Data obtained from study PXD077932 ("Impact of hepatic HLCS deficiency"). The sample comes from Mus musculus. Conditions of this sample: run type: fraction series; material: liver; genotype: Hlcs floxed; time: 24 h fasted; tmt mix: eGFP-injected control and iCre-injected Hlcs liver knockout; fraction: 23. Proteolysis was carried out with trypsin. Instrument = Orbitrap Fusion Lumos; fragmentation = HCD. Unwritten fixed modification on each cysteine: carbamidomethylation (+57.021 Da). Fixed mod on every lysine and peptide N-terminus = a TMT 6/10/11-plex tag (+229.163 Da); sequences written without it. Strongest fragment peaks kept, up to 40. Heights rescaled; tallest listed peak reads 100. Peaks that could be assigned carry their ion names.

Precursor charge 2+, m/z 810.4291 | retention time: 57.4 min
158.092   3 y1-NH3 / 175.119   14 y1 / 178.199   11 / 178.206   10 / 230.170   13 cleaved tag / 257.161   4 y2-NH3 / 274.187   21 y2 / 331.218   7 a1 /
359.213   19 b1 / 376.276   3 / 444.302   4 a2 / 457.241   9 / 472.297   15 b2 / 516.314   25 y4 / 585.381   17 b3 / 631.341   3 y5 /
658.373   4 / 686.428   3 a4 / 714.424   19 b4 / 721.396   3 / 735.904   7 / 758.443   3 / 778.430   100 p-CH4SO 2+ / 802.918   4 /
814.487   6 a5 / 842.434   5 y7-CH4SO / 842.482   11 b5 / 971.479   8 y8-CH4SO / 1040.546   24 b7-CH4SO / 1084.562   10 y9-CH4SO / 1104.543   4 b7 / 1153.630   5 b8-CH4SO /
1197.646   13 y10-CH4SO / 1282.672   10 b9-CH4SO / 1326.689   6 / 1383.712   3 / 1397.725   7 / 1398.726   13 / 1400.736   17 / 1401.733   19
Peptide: ELLEQM[Oxidation]DLEVR (prob. 0.99)
Modified residues: oxidation on M6; Chemical formula: C66[13C]4H119N16[15N]O24S; Bond coverage: 9 of 10; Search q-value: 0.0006; Measured neutral mass: 1618.844 Da; Order taken from the database: L8-E9